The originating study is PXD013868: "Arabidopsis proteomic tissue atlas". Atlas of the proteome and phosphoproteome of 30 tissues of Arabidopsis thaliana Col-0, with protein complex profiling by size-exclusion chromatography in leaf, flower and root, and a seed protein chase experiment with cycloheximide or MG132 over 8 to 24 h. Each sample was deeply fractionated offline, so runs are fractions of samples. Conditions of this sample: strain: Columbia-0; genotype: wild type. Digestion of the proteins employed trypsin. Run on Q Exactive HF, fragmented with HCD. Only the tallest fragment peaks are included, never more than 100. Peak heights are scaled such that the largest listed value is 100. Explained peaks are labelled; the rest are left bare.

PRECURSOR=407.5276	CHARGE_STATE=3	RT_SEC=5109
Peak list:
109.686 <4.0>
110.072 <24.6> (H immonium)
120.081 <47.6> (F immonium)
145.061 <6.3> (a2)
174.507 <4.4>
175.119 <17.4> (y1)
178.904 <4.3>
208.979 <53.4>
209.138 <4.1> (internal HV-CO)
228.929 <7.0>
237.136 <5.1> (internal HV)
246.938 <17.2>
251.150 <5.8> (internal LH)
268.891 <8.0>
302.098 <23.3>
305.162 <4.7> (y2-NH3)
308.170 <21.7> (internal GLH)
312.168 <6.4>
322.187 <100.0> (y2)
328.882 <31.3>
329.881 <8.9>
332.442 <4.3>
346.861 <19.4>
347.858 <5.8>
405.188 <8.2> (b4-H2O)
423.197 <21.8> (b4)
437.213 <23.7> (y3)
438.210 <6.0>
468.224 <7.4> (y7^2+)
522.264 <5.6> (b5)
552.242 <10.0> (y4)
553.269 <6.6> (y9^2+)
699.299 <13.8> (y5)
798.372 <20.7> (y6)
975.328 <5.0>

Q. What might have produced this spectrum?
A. DGLHVFDDFR
Reliability: 0.99

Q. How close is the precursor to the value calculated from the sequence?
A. A theoretical m/z of 407.5280 puts the error at -1.0 ppm.

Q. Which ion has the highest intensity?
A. Identity of m/z 322.187: y2 - the last 2 residues (FR), charge 1+.